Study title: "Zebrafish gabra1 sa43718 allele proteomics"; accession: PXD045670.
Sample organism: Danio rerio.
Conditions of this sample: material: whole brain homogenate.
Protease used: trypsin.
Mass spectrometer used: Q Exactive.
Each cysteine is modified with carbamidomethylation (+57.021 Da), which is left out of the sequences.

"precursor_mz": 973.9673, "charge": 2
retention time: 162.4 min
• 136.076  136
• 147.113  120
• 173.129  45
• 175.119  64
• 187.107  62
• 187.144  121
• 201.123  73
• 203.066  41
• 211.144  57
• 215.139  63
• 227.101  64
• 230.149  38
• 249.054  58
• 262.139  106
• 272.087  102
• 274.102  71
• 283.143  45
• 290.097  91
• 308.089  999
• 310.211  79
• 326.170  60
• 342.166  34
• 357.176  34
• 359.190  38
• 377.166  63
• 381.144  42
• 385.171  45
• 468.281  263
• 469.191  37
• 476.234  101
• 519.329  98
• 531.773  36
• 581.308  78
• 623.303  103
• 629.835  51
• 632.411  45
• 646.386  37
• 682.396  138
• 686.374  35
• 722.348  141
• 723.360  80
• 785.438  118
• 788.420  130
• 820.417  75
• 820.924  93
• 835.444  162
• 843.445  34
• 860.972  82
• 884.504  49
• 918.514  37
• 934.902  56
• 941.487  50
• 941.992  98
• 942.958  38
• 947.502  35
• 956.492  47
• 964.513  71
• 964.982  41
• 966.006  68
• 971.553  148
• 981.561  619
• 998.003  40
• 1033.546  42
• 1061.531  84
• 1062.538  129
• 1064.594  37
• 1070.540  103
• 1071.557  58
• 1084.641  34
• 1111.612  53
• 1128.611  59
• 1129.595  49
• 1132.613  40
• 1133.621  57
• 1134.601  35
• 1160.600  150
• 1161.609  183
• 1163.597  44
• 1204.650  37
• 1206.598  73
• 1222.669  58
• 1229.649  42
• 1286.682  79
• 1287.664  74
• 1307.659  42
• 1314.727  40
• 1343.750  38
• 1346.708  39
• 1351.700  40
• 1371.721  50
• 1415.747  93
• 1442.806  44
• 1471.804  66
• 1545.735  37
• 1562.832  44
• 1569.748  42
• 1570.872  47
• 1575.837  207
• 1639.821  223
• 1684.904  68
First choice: TLYDFTGSDAEDLPFKK 90%
PTMs: none
Monoisotopic mass: 1945.9309 Da
Mass error: -5.6 ppm
Intensity explained: 11%
Cleavages seen: 9 of 16
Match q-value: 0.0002
Protein match: Crk-like protein (crkl, Q6PH06)
Location: 131-147
Taxon: Danio rerio
Precursor neutral mass: 1945.920 Da
Order taken from the database: T1-L2, D4-F5, G7-S8, A10-D12, P14-K16
Identified fragments:
Y immonium	136.076
y1	147.113
a2	187.144
b2	215.139
y4	519.329
y9(2+)	531.773
y5	632.411
y8	947.502
precursor-H2O(2+)	964.982
y9	1062.538
y11	1206.598
y12	1307.659
y14	1569.748
Probably co-isolated: GHRIEEIPEVPLVVDDK, 2+, precursor 973.03. Ions: y2 262.139, y3 377.166, y4 476.234, y7 785.438, b7 835.444, y8 884.504, b9 1061.531, b10 1160.600